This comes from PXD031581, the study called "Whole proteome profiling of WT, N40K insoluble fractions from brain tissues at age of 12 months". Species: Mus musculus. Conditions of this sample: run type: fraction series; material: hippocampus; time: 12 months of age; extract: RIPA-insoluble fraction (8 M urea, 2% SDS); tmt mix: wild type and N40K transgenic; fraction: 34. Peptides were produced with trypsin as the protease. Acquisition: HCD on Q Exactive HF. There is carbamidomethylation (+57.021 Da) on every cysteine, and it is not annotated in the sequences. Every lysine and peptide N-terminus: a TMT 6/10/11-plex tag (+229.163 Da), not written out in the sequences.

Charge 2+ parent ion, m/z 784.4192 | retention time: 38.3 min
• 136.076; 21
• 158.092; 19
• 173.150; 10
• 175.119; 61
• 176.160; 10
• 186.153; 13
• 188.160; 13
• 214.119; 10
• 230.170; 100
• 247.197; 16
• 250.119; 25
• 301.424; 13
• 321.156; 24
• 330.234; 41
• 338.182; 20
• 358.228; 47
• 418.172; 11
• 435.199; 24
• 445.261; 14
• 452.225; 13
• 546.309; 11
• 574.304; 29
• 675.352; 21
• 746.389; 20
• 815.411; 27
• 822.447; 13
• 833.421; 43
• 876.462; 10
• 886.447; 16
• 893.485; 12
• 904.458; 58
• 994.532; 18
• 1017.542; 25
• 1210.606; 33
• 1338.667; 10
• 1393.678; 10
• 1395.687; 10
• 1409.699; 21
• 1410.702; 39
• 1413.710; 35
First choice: QSETASALVNYR (firm)
Modified residues: only the fixed ones
Calculated mass: 1566.8205 Da
Error: +2.1 ppm
Backbone bonds with an ion: 11 of 11
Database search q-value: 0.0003
Neutral mass: 1566.824 Da
Assigned peaks: Imm-Y (136.076); y1-NH3 (158.092); y1 (175.119); int. VN (214.119); intact tag (230.170); y2-NH3 (321.156); a1 (330.234); y2 (338.182); b1 (358.228); y3-NH3 (435.199); b2 (445.261); y3 (452.225); a3 (546.309); b3 (574.304); b4 (675.352); b5 (746.389); b6-H2O (815.411); y7 (822.447); b6 (833.421); y8-NH3 (876.462); b7-H2O (886.447); y8 (893.485); b7 (904.458); y9 (994.532); b8 (1017.542); y11 (1210.606)